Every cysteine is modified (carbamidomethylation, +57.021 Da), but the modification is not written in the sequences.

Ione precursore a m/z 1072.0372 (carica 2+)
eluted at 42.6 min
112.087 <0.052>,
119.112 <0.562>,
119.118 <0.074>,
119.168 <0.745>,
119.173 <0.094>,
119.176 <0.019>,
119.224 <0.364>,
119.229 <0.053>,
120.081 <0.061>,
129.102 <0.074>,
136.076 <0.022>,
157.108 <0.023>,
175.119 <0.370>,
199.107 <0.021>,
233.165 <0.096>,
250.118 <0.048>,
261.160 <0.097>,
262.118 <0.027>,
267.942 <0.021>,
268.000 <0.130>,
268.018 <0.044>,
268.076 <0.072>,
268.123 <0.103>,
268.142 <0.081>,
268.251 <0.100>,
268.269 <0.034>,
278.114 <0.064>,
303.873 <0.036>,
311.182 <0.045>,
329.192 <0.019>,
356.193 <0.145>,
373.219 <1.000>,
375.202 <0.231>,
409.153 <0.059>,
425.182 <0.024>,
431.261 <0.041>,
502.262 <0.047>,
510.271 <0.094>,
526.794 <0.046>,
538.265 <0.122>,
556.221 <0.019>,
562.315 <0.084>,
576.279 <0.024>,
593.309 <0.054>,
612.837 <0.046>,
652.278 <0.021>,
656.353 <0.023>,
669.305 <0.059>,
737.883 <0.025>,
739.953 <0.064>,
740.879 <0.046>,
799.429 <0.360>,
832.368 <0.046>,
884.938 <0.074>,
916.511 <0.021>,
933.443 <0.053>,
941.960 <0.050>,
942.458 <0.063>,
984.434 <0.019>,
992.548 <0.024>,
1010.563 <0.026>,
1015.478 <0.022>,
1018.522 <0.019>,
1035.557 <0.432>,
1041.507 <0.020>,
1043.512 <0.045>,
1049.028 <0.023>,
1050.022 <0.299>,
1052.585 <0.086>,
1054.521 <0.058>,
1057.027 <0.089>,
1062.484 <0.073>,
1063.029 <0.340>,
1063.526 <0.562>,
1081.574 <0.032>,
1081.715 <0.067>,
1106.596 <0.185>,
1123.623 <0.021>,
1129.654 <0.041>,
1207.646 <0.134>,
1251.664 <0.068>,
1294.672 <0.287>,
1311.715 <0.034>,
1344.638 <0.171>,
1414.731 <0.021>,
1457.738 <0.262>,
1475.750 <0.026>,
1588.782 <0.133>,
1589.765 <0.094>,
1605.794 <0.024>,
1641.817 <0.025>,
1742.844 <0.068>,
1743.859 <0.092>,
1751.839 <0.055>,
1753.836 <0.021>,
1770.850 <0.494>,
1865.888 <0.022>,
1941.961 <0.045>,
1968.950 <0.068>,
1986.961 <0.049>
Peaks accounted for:
112.087,imm(R-NH3)
120.081,imm(F)
136.076,imm(Y)
157.108,y1-H2O
175.119,y1
199.107,int(PT)
233.165,a2
250.118,int(NY-CO)
261.160,b2
262.118,int(FN)
278.114,int(NY)
356.193,y3-NH3
373.219,y3
375.202,b3
409.153,int(NYM)
425.182,int(FNY)
502.262,y4
510.271,a4
526.794,y9^2
538.265,b4
556.221,int(FNYM)
562.315,y10^2
612.837,y11^2
652.278,b5-NH3
656.353,y12^2
669.305,b5
737.883,y13^2
799.429,y7
832.368,b6
884.938,y15^2
933.443,y16-NH3^2
941.960,y16^2
942.458,y16^2 isotope
1035.557,y9-NH3
1052.585,y9
1063.029,p-H2O^2
1063.526,p-NH3^2
1106.596,y10-NH3
1123.623,y10
1207.646,y11-NH3
1294.672,y12-NH3
1344.638,b11
1457.738,y13-NH3
1588.782,y14-NH3
1605.794,y14
1641.817,b14
1742.844,a15
1743.859,a15 isotope
1751.839,y15-NH3
1753.836,b15-NH3
1770.850,b15
1865.888,y16-NH3
1968.950,b17
Interpretation: LFNYMYSTAPRPSLEPTR 99%
Calculated monoisotopic mass: 2142.0568 Da | Matched intensity: 63% | Bond coverage: 12 of 17

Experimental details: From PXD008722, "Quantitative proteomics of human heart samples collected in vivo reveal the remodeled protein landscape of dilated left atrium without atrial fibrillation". Taxon: Homo sapiens. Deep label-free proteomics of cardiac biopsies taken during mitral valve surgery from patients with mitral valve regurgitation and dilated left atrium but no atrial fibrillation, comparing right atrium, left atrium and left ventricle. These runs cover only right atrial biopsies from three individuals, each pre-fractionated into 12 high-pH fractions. Experimental condition: material: right atrium biopsy; clinical group: mitral valve regurgitation; fraction: 6. The sample was digested using trypsin. How were the spectra acquired? On Q Exactive, using HCD.